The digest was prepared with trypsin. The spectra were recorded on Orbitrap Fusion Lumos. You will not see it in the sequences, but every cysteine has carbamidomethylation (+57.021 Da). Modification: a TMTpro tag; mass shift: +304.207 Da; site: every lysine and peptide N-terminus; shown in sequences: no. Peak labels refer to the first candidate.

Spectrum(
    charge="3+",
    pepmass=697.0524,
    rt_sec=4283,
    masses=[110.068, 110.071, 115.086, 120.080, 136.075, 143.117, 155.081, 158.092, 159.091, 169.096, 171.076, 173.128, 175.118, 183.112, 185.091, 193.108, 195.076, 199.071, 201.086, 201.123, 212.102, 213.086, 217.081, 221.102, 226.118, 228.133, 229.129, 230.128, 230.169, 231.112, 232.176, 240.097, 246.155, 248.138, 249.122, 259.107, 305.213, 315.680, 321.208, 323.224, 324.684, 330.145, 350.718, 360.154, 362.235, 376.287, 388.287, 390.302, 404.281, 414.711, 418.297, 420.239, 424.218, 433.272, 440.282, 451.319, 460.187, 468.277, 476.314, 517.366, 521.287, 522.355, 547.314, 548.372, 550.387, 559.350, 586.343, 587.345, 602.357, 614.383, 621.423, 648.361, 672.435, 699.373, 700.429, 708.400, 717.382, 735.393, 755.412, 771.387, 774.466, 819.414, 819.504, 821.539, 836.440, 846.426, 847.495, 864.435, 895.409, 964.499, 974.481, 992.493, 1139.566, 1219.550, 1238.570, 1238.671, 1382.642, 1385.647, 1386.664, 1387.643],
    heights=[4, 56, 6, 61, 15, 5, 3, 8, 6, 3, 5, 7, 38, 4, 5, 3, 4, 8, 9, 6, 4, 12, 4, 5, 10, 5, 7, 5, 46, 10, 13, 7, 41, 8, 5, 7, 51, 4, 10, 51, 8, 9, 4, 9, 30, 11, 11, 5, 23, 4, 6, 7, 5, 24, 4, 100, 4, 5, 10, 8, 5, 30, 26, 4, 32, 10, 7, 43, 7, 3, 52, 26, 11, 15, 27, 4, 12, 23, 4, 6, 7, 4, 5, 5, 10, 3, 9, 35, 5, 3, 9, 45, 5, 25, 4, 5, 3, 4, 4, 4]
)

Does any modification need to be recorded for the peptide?
Modifications to report: none.

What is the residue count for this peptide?
The peptide has 13 residues.

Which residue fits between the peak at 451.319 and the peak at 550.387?
Gap of 99.068 observed, consistent with residue mass 99.068 for valine (V).

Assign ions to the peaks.
451.319: y1
550.387: y2
621.423: y3
821.539: y5
433.272: b1
547.314: b2
648.361: b3
735.393: b4
864.435: b5
992.493: b6
1139.566: b7
717.382: b4-H2O
846.426: b5-H2O
974.481: b6-H2O
836.440: a5
964.499: a6
120.080: imm F
305.213: whole tag

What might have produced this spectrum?
1) QNTSEQFETVAVK (near certain)

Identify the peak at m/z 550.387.
The signal at m/z 550.387 is annotated y2: the last 2 residues (VK), charge 1+.

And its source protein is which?
TGF-beta receptor type-2 (Tgfbr2, Q62312), residues 265 to 277.

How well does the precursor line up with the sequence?
Theory gives m/z 697.0522; the error is then +0.3 ppm.